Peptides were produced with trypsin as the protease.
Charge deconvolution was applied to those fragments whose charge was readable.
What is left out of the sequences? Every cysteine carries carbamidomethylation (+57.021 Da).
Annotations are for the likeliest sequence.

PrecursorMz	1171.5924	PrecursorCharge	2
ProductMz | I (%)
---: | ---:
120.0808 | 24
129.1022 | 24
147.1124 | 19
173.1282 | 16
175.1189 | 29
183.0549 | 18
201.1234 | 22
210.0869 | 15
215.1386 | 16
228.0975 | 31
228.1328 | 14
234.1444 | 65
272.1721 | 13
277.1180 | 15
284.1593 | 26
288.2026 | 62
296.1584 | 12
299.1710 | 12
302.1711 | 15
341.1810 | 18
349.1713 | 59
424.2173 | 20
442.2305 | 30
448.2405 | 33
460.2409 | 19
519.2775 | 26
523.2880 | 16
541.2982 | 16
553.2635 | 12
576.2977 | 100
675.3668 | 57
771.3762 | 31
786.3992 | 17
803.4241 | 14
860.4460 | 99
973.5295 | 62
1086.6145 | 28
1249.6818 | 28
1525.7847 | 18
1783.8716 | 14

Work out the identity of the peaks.
147.1124 (y1 +K), 234.1444 (y2 +S), 349.1713 (y3 +D), 448.2405 (y4 +V), 519.2775 (y5 +A), 576.2977 (y6 +G), 675.3668 (y7 +V), 803.4241 (y8 +Q), 860.4460 (y9 +G), 973.5295 (y10 +L), 1086.6145 (y11 +I), 1249.6818 (y12 +Y), 1525.7847 (y14 +FE), 1783.8716 (y16 +EE), 460.2409 (b5), 129.1022 (y1-H2O), 786.3992 (y8-NH3), 228.0975 (b3-H2O), 341.1810 (b4-H2O), 442.2305 (b5-H2O), 541.2982 (b6-H2O), 173.1282 (int. SL-CO), 201.1234 (int. SL), 215.1386 (int. LT), 228.1328 (int. QV), 277.1180 (int. EF), 284.1593 (int. TSL-H2O), 299.1710 (int. LGQ), 302.1711 (int. TSL), 553.2635 (int. FEYI), 120.0808 (imm F)

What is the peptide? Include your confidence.
GTSLTVEEFEYILGQVGAVDSK, 0.99

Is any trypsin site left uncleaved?
No missed cleavages.

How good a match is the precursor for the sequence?
The deviation from the calculated m/z of 1171.5917 is +0.6 ppm.

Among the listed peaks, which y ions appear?
y1, y2, y3, y4, y5, y6, y7, y8, y9, y10, y11, y12, y14 and y16.